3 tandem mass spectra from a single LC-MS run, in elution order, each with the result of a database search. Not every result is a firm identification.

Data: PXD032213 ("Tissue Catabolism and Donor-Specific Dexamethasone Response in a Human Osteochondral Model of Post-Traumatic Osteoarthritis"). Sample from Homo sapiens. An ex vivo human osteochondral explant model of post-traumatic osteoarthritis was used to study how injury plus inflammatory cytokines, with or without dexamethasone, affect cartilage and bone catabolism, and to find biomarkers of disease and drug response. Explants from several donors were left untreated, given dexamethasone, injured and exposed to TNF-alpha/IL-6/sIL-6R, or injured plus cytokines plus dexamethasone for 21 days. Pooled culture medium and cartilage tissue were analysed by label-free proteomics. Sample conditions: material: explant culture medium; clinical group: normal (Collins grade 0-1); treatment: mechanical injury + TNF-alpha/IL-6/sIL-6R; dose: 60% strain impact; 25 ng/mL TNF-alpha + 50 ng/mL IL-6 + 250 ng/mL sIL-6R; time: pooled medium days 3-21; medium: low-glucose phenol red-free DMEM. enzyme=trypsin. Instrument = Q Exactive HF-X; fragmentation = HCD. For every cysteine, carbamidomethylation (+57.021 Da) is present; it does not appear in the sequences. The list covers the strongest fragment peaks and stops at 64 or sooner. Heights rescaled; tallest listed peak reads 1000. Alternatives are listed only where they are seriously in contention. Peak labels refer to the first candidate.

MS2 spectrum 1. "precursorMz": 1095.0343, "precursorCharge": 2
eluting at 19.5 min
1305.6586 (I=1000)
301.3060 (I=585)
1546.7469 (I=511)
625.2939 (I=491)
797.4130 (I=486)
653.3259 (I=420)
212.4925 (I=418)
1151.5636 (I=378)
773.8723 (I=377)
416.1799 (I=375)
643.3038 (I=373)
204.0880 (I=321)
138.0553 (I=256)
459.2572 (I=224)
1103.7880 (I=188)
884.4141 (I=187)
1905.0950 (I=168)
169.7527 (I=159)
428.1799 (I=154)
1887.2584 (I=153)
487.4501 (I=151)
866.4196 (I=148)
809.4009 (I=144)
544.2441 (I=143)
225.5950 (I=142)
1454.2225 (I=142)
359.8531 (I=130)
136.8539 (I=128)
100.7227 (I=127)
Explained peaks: 416.1799 (b5); 428.1799 (int. P(ox)GSP(ox)G); 459.2572 (y5); 625.2939 (b8-H2O); 643.3038 (b8); 653.3259 (y15^2); 773.8723 (y18^2); 797.4130 (y9); 809.4009 (y19^2); 866.4196 (y10-H2O); 884.4141 (b11); 1151.5636 (y13); 1305.6586 (y15); 1546.7469 (y18)
Match: GETGAVGAP(ox)GAPGPP(ox)GSP(ox)GPAGPTGK - doubtful, 35%

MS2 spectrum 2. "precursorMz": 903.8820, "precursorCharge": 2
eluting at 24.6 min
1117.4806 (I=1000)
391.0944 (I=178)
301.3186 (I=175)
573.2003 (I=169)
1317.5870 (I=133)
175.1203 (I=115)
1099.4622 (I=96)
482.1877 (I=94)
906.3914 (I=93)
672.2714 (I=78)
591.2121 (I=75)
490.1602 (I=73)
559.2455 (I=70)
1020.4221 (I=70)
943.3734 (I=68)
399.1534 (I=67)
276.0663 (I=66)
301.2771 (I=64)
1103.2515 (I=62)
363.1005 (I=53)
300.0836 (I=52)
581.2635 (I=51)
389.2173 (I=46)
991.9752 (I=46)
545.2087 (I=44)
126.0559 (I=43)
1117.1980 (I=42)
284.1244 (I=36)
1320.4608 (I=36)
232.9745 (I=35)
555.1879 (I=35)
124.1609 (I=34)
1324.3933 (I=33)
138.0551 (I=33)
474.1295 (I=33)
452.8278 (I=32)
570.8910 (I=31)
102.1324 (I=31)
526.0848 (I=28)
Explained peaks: 175.1203 (y1); 276.0663 (int. N(deam)C); 363.1005 (a3); 389.2173 (y3); 391.0944 (b3); 490.1602 (b4); 559.2455 (y10^2); 573.2003 (b5-H2O); 591.2121 (b5); 672.2714 (b6-H2O); 906.3914 (y8); 1020.4221 (y9); 1099.4622 (y10-H2O); 1117.4806 (y10); 1317.5870 (y12)
Match: DN(deam)CVTVPNSGQ(deam)EDVDR - leaning, 75%; alternatively DN(deam)CVTVPN(deam)SGQEDVDR - doubtful, 20%
Positional isomers that this scan does not fully resolve.

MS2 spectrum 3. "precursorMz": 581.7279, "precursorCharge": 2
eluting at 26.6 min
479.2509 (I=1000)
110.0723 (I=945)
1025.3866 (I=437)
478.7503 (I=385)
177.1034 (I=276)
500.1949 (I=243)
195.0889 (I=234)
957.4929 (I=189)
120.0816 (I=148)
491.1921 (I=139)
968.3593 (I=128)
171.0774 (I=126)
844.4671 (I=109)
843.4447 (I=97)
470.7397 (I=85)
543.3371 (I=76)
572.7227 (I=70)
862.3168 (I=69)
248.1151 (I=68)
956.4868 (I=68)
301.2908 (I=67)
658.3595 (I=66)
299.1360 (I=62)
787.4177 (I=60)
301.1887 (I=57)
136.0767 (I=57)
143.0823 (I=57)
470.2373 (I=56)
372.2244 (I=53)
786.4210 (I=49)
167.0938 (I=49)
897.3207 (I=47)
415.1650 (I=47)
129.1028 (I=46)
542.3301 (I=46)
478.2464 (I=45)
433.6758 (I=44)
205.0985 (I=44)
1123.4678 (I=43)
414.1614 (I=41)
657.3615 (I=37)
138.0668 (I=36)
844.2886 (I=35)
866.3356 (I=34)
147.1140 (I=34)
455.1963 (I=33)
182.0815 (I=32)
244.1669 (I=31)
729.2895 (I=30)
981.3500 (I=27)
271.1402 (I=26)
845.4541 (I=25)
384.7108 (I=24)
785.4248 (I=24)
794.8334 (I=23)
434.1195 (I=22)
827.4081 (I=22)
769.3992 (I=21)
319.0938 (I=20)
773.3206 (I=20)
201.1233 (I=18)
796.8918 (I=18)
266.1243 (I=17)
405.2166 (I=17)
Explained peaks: 110.0723 (imm. H); 136.0767 (imm. Y); 167.0938 (a2); 182.0815 (y1); 195.0889 (b2); 248.1151 (b3-H2O); 266.1243 (b3); 319.0938 (y2); 414.1614 (b8-NH3^2); 434.1195 (y3); 491.1921 (b9^2); 572.7227 (precursor-H2O^2); 897.3207 (y7); 968.3593 (y8); 981.3500 (b9); 1025.3866 (y9)
Match: HGASVNYDDY and a sodium ion in place of a proton (+21.982 Da), position not fixed by the fragments - fairly confident, 90%